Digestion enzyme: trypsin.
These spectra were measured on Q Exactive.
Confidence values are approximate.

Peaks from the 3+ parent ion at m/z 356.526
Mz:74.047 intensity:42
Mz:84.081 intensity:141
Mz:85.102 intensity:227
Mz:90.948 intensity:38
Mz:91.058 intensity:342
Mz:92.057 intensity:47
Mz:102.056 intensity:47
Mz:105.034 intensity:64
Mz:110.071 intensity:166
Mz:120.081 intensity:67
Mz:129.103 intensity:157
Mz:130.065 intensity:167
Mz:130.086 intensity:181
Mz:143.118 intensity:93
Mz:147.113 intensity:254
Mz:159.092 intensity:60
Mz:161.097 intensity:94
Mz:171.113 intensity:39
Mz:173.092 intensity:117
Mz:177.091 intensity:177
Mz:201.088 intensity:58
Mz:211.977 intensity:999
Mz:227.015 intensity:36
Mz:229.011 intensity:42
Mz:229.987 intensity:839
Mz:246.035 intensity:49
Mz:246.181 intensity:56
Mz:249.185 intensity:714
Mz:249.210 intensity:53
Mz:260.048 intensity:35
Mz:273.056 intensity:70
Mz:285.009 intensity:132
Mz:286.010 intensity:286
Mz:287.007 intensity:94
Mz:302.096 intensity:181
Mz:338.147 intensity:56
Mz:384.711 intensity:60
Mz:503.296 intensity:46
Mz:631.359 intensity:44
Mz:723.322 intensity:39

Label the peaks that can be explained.
147.113 y1 +K | 246.181 y2 +V | 503.296 y4 +AW | 631.359 y5 +Q | 384.711 y6++ +H | 171.113 b2 +VA | 129.103 y1-H2O | 130.086 y1-NH3 | 143.118 a2 | 84.081 Imm-K-NH3 | 102.056 Imm-E | 110.071 Imm-H | 159.092 Imm-W

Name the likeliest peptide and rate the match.
VAEHQAWVK
Probability correct: 99%

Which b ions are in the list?
b2.